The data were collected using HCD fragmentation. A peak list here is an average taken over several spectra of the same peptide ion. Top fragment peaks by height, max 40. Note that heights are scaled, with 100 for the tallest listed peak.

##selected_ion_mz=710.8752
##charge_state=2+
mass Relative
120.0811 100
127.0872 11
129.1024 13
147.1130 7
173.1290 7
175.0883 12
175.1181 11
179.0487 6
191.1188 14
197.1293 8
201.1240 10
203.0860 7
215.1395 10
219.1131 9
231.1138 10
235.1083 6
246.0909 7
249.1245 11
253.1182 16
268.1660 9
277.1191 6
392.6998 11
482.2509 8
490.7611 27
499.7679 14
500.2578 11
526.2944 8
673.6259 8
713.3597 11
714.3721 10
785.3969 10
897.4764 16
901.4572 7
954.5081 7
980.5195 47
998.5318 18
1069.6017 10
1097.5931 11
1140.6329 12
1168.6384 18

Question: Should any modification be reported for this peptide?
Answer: None.

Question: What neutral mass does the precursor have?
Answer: The expression (m/z − 1.00728) × 2 evaluates to 1419.736 Da.

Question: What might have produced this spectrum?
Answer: {"LRDDVNALTVAFS": 0.99}

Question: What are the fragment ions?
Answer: 120.0811 [immonium F]; 980.5195 [b(9)-H2O]; 490.7611 [b(9)-H2O²⁺]; 998.5318 [b(9)]; 1168.6384 [b(11)]; 253.1182 [y(2)]; 897.4764 [b(8)]; 499.7679 [b(9)²⁺]; 191.1188 [internal AF-CO]; 1140.6329 [a(11)]; 392.6998 [b(7)²⁺]; 1097.5931 [b(10)]; 713.3597 [b(6)]; 500.2578 [b(4)]; 714.3721 [b(6) M+1]; 1069.6017 [a(10)]; 201.1240 [internal TV]; 215.1395 [internal LT]; 219.1131 [internal AF]; 197.1293 [internal LT-H2O]; 173.1290 [internal TV-CO]; 235.1083 [y(2)-H2O]

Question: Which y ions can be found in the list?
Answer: y2.

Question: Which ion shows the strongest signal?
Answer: m/z 120.0811 corresponds to immonium F, i.e. the immonium ion of phenylalanine.

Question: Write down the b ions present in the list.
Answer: b4, b6, b7, b8, b9, b10 and b11.

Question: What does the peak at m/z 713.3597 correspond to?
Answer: m/z: 713.3597 | Ion: b(6) | Description: the first 6 residues (LRDDVN), charge 1+